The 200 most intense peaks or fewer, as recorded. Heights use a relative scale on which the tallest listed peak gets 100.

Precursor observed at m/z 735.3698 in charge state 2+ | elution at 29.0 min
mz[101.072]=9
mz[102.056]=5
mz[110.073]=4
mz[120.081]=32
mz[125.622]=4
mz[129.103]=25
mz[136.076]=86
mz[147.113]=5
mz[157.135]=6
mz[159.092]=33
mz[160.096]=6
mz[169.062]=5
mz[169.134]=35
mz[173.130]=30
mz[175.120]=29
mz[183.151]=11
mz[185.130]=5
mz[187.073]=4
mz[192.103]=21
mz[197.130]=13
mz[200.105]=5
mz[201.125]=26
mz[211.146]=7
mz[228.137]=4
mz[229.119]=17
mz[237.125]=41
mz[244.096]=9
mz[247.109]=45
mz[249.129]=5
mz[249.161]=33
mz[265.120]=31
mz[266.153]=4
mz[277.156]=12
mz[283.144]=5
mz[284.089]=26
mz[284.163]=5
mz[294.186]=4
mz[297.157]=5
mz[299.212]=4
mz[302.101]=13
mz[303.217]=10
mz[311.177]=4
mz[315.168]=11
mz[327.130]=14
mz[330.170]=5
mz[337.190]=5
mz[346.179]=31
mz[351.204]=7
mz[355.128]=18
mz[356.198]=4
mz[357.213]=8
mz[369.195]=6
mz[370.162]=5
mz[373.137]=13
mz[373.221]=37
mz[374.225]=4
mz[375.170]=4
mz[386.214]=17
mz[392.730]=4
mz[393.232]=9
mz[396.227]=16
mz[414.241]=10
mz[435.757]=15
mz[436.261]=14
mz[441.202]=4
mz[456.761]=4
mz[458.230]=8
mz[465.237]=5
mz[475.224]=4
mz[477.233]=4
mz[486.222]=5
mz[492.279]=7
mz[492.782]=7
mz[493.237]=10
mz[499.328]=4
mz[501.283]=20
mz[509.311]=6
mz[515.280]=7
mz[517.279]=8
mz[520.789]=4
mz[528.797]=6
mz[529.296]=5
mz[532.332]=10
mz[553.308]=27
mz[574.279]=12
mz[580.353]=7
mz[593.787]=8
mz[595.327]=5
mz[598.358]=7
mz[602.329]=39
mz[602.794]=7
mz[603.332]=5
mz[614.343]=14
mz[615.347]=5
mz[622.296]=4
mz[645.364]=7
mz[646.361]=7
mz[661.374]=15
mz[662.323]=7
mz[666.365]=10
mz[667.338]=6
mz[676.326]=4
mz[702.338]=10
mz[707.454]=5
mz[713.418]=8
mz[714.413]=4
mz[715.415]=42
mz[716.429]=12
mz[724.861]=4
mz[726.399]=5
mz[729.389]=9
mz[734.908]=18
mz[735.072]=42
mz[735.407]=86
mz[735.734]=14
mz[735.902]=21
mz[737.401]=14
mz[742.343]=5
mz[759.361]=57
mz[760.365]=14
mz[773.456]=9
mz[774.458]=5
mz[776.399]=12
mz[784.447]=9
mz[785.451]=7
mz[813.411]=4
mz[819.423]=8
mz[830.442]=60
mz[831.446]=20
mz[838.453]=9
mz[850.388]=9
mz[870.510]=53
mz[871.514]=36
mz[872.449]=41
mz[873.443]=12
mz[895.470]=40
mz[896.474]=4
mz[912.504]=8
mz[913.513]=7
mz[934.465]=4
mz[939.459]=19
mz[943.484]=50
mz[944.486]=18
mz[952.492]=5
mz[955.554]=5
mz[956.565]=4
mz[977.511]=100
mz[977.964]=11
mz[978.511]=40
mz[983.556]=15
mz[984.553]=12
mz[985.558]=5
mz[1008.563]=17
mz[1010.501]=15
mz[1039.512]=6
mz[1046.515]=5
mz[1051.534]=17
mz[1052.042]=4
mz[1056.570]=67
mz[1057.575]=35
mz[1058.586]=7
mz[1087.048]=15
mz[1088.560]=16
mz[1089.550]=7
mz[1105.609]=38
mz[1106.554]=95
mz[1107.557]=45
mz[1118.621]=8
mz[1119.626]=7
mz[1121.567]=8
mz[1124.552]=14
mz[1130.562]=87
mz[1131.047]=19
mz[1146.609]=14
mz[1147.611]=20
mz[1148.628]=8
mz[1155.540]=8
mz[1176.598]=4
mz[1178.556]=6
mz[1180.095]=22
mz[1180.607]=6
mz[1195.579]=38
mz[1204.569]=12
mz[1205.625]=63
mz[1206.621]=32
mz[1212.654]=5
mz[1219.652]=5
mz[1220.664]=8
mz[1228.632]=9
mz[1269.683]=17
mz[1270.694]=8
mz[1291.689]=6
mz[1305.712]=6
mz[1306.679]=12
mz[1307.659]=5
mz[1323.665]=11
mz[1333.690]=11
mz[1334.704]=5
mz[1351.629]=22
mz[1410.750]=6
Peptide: YTVEFDLTQPTR 99%
PTMs: none
Chemical formula: C66H100N16O22
Theoretical neutral mass: 1468.7198 Da
Precursor mass error: +3.6 ppm
Explained intensity: 30%
Bonds covered: 10 of 11
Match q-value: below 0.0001
Protein match: Heme-binding protein A (DEACI_2838, A0A8S0Y3K4)
Protein positions: 180-191
Taxon: Acididesulfobacillus acetoxydans
Measured neutral mass: 1468.725 Da
Order taken from the database: P10-T11
Peak labels: 977.511: y8, 1106.554: y9, 136.076: imm(Y), 1205.625: y10, 830.442: y7, 247.109: b2-H2O, 1107.557: y9 13C, 715.415: y6, 237.125: a2, 978.511: y8 13C, 602.329: y5, 373.221: y3, 1206.621: y10 13C, 120.081: imm(F), 346.179: b3-H2O, 265.120: b2, 175.120: y1, 831.446: y7 13C, 501.283: y4, 1306.679: y11, 493.237: b4, 101.072: imm(Q), 458.230: DLTQ internal, 330.170: TVE internal, 102.056: imm(E), 465.237: a4, 603.332: y5 13C, 622.296: b5-H2O, 374.225: y3 13C, 813.411: y7-NH3, 356.198: y3-NH3, 475.224: b4-H2O
Apparently also in the isolation window: EGDALPVSAFSGREDGTFPLGTAAYEKR/4 at m/z 736.12, with 187.073: b2, 302.101: b3, 303.217: y2, 373.137: b4, 486.222: b5, 595.327: y4, 666.365: y5, 737.401: y6, 895.470: y8, 1105.609: y10, 1410.750: y13

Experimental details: Sample: Acididesulfobacillus acetoxydans. Sample conditions: strain: DSM 29876; material: cells; medium: anoxic basal medium with glycerol and yeast extract; time: mid-exponential phase; treatment: nitrate as electron acceptor (20 mM nitrate). The digest was prepared with trypsin. Acquisition: HCD on Orbitrap Exploris 480.